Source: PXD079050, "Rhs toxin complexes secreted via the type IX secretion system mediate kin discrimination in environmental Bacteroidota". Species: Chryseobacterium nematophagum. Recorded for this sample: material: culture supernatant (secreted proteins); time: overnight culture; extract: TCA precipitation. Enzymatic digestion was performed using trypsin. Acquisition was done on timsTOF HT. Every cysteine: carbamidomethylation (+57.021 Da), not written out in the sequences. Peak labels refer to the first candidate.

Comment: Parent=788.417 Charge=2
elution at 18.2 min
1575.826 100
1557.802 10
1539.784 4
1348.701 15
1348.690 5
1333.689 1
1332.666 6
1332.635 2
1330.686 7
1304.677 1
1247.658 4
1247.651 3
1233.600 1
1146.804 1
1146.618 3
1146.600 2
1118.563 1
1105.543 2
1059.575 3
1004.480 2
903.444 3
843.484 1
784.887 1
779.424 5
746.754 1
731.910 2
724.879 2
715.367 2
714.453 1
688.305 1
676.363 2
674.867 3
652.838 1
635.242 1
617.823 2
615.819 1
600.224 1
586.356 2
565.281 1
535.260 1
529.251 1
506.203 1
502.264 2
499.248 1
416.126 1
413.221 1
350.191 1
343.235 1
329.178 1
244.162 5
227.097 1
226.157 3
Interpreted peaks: 226.157 y2-H2O, 244.162 y2, 329.178 b3, 343.235 y3, 499.248 b5-H2O, 565.281 y10-NH3++, 586.356 y5, 615.819 y11-NH3++, 714.453 y6, 715.367 b13++, 779.424 p-H2O++, 843.484 y7, 1059.575 y9, 1118.563 b10, 1146.600 y10, 1233.600 b11, 1247.651 y11, 1304.677 a12, 1330.686 y12-H2O, 1332.666 b12, 1348.690 y12, 1575.826 p
Leading candidate: NITTSTDEKKDVPK, very high
Mods: none
Monoisotopic mass: 1574.8152 Da
Backbone bonds with an ion: 11 of 13
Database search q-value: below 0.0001
Species: Chryseobacterium nematophagum
Measured neutral mass: 1574.819 Da
Order taken from the database: N1-I2, T6-D7